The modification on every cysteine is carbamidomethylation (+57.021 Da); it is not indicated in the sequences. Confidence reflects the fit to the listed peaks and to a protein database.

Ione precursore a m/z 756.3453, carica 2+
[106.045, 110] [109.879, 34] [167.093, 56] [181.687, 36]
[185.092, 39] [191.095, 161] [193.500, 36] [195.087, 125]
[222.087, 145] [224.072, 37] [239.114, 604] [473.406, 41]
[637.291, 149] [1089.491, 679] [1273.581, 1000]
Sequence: THPSPGSSSGSPGNSR
How sure: 60%
Not ruled out: another sequence or form, 40%
Interpreted peaks:
185.092 → internal-PS
239.114 → b2
637.291 → y14^2
1089.491 → y12
1273.581 → y14

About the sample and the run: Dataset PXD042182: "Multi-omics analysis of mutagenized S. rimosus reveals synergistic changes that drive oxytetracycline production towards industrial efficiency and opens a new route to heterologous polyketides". Organism of origin: Streptomyces rimosus subsp. rimosus. Sample conditions: material: cells. The digestion used trypsin. These spectra were measured on Q Exactive HF. Note that fragments of known charge are reported as if singly charged.